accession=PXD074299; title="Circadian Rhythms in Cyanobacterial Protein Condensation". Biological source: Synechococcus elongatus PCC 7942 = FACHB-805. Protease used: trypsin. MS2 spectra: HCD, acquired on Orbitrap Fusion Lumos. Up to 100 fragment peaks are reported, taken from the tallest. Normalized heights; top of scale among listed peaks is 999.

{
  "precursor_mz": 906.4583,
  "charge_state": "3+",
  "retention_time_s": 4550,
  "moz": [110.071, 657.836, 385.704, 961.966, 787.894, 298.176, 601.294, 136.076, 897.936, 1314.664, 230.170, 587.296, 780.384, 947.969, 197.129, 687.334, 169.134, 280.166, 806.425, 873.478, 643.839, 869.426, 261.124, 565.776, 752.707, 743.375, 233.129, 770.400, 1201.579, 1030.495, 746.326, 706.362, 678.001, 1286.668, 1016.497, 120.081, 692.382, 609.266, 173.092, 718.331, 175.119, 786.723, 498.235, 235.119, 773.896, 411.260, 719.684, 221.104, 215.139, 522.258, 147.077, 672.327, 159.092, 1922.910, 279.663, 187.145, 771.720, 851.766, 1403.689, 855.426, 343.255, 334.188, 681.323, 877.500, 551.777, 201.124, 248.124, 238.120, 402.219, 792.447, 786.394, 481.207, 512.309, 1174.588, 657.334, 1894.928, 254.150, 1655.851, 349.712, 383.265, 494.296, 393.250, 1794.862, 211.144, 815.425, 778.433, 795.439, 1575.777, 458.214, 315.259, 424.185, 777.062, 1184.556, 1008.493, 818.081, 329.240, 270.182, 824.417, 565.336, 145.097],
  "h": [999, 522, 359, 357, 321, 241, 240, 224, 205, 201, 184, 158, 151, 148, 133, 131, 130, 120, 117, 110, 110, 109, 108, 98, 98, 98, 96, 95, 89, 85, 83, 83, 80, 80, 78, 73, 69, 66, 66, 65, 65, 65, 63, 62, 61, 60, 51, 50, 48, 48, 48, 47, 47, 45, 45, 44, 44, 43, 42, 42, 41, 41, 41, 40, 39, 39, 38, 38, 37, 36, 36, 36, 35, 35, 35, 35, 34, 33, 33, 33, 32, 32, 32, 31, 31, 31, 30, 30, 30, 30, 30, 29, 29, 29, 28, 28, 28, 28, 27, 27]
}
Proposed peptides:
1. [TMT6plex]-GDRPDWSSALPYYGQHPVTITAG 0.99
Modifications: a TMT 6/10/11-plex tag on the N-terminus
Calculated monoisotopic mass: 2716.3448 Da
Bond coverage: 15 of 22
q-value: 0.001
Protein match: Gcp-like domain-containing protein (Synpcc7942_1459, Q31N80)
Protein positions: 184-206
Organism: Synechococcus elongatus
Order not shown by the fragments: G1-D2, P4-D5, W6-S7, P17-I20, A22-G23
Ion assignments:
- immonium H, 110.071
- immonium Y, 136.076
- int TA-28, 145.097
- y_2, 147.077
- immonium W, 159.092
- int PV-28, 169.134
- int TA, 173.092
- int TI-28, 187.145
- int PV, 197.129
- int VT, 201.124
- int LP, 211.144
- int TI, 215.139
- whole tag, 230.170
- int PY-28, 233.129
- int HP, 235.119
- y_3, 248.124
- int PY, 261.124
- b_3^2+, 279.663
- int PVT-18, 280.166
- int PVT, 298.176
- int HPV, 334.188
- b_5^2+, 385.704
- b_2, 402.219
- int PVTI, 411.260
- int PYY, 424.185
- int PYYG, 481.207
- int PVTIT, 512.309
- b_7^2+, 522.258
- b_8^2+, 565.776
- b_9^2+, 601.294
- int PYYGQ, 609.266
- b_10^2+, 657.836
- b_11^2+, 706.362
- int PYYGQH, 746.326
- b_5, 770.400
- b_12^2+, 787.894
- y_8, 795.439
- b_13^2+, 869.426
- b_14^2+, 897.936
- b_15^2+, 961.966
- b_16^2+, 1030.495
- b_9-17, 1184.556
- b_9, 1201.579
- a_10, 1286.668
- b_10, 1314.664
- y_13, 1403.689
- b_14, 1794.862
- a_15, 1894.928
- b_15, 1922.910